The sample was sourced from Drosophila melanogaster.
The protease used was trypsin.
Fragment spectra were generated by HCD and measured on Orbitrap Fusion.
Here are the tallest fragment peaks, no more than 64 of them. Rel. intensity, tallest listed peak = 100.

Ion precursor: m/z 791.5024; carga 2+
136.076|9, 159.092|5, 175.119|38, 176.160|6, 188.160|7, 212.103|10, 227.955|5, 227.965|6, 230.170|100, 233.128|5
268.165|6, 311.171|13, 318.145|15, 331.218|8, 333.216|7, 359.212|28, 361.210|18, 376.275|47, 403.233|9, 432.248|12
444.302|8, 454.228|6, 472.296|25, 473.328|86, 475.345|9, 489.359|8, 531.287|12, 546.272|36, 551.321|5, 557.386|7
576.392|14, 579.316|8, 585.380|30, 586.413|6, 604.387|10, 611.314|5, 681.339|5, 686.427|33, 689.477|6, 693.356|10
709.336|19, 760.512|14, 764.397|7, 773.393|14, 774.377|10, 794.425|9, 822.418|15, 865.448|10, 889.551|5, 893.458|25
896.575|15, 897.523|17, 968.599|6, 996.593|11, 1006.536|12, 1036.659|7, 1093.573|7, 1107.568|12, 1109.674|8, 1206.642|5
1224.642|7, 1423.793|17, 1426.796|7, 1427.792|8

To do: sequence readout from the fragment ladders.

A precursor at m/z 791.5024 with charge 2+ means a neutral mass of 1580.990 Da.

Reading the y ions from the C-terminus, with water plus a proton (19.018) as the start:
y1 376.275: +357.257 = K(+229.16)
y2 473.328: +97.053 = P
y3 586.413: +113.085 = L/I
y? 896.575: +310.162 = a gap of unknown composition
MH+ - last y ion: 685.42 = a gap of unknown composition

b fragments, read from the N-terminus, starting with one proton (1.007):
b1 359.212: +358.205 = E with the terminal +229.16
b2 472.296: +113.084 = L/I
b3 585.380: +113.084 = L/I
b4 686.427: +101.047 = T
b6 897.523: +211.096 = maybe N + P; order not shown
b7 996.593: +99.070 = V
b8 1109.674: +113.081 = L/I
Gap between the last b ion and the whole peptide (MH+, less water): 454.31 = maybe K(+229.16) + P; order not shown

So far the sequence reads (+229.16)-ELLT(211.096 Da)VLPK(+229.16), with masses in place of the unread parts. L is written for L/I.

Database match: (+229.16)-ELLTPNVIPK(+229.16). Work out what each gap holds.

Gap 211.096 -> PN (211.096)
Its calculated mass is 1580.991 Da, and the precursor gives 1580.990.

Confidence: very high
Ion assignments: tag ion 230.170; y2 473.328; y1 376.275; b4 686.427; b3 585.380; b1 359.212; b2 472.296; b6 897.523; y6 896.575; internal PNV 311.171; b7 996.593; b8 1109.674; a1 331.218; a2 444.302; a3 557.386; y3 586.413; a7 968.599